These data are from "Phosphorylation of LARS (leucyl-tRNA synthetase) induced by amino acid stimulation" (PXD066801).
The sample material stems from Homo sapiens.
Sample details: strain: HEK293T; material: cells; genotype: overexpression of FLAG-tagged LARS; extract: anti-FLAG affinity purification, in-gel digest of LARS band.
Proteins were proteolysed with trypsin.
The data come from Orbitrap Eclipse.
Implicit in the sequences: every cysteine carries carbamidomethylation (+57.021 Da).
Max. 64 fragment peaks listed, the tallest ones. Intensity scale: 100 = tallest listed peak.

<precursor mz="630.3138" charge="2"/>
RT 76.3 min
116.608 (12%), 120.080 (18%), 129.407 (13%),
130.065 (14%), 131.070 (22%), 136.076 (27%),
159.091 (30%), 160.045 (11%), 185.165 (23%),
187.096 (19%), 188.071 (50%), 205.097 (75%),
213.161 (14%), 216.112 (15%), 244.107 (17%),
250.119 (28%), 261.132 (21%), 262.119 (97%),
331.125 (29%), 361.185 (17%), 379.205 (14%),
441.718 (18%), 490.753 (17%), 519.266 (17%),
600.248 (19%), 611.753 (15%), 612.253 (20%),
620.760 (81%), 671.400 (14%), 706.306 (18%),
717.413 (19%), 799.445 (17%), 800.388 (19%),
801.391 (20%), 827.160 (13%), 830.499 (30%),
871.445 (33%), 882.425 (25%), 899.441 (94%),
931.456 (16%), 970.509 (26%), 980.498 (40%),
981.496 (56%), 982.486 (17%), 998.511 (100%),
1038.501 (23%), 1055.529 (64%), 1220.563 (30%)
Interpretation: QTGRPEMVVGW
Confidence: 0.70
Neutral mass: 1258.613 Da
Annotated peaks:
159.091 → immonium W
205.097 → y1
244.107 → y2-H2O
262.119 → y2
361.185 → y3
490.753 → b9-H2O^2
519.266 → b10-H2O^2
871.445 → a8
899.441 → b8
970.509 → a9
980.498 → b9-H2O
998.511 → b9
1038.501 → b10-NH3
1055.529 → b10